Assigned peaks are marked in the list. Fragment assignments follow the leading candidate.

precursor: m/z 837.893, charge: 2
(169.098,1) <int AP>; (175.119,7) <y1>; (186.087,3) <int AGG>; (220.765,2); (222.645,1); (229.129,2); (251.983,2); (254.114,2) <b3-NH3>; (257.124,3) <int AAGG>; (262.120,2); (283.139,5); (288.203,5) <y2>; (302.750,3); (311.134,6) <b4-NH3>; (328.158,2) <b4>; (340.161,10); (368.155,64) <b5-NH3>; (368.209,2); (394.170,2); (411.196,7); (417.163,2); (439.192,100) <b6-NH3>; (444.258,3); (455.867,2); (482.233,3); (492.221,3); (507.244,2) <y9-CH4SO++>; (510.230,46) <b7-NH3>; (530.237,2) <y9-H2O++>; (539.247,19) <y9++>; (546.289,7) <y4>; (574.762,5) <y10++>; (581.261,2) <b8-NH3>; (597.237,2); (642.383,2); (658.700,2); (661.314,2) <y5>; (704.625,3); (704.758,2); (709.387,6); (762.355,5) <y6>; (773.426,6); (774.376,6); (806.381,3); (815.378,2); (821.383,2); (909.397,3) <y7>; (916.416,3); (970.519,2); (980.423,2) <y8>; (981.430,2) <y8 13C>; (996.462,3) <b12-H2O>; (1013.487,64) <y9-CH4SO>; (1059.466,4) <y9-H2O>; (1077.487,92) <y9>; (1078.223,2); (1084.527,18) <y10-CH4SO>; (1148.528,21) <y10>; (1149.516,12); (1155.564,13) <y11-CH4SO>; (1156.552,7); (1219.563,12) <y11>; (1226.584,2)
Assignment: QAAGGAAAPAM(ox)TDEELR (confidence 0.99)
Modifications: oxidation on M11
Theoretical neutral mass: 1673.7679 Da
Matched intensity: 83%
Cleavages seen: 11 of 16
Order not shown by the fragments: Q1-G4, G5-A6

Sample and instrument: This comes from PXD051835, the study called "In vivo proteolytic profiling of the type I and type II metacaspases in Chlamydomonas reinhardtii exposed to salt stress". Organism of origin: Chlamydomonas reinhardtii. Experimental condition: material: cells; extract: N-terminal peptides enriched by strong cation exchange; mix: wild type (light label) and metacaspase mutant (heavy label). Peptides were produced with trypsin as the protease. Tandem mass spectra were obtained on Q Exactive HF by means of HCD fragmentation.